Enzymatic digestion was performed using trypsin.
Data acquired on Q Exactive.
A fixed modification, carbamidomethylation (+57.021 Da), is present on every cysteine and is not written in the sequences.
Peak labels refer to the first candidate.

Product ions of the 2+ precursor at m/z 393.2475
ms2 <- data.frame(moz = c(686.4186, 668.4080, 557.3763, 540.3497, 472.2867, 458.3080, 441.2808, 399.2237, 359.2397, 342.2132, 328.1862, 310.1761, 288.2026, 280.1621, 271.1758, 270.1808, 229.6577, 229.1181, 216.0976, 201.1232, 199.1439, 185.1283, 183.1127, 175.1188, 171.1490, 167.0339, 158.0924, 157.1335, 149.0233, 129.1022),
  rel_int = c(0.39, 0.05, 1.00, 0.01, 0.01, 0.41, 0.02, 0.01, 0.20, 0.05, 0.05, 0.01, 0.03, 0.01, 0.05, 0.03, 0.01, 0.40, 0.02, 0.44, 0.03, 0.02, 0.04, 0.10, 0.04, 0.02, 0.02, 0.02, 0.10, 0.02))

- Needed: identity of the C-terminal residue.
  Arginine, written R.

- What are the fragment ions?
  y1 at 175.12; y2 at 288.20; y3 at 359.24; y4 at 458.31; y4++ at 229.66; y5 at 557.38; y6 at 686.42; b2 at 229.12; b3 at 328.19; y1-NH3 at 158.09; y2-NH3 at 271.18; y3-NH3 at 342.21; y4-NH3 at 441.28; y5-NH3 at 540.35; y6-H2O at 668.41; b3-H2O at 310.18; a2 at 201.12; AI-CO internal at 157.13; VV-CO internal at 171.15; AI internal at 185.13; VV internal at 199.14; VVA internal at 270.18; EVVA internal at 399.22

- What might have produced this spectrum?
  VEVVAIR [0.99]

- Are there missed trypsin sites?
  Zero.

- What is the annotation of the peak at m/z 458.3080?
  m/z 458.3080 is y4: the last 4 residues (VAIR), charge 1+.

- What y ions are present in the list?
  y1, y2, y3, y4, y5 and y6.

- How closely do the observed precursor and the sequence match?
  By calculation the m/z is 393.2476, which means an error of -0.3 ppm.